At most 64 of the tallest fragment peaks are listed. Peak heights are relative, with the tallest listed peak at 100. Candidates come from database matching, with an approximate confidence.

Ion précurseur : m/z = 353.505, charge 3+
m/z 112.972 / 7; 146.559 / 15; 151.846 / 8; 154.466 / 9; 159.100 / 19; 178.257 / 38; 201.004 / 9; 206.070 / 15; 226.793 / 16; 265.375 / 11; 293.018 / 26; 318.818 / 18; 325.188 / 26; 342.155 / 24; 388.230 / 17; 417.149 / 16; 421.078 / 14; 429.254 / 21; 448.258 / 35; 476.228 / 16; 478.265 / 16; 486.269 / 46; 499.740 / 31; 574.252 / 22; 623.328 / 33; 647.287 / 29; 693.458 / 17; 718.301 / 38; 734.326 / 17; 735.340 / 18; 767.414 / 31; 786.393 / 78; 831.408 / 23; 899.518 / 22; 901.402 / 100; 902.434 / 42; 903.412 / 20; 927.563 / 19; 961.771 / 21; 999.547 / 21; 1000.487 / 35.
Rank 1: NPISGHYDR (99%)
Molecular formula: C45H67N15O15
Calculated monoisotopic mass: 1057.4941 Da
Matched intensity: 32%
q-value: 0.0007
Residues the ladder does not order: N1-I3
Peak labels: 647.287: y5, 734.326: y6, 159.100: z1, 574.252: z4, 718.301: z6, 325.188: b3, 429.254: c4, 486.269: c5, 623.328: c6, 786.393: c7

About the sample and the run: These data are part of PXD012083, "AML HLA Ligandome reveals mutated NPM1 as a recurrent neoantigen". The sample comes from Homo sapiens. The sample: clinical group: acute myeloid leukemia; extract: HLA-bound peptides (immunoprecipitation). No digest: the peptides were measured without adding a protease. The experiment used EThcD for fragmentation.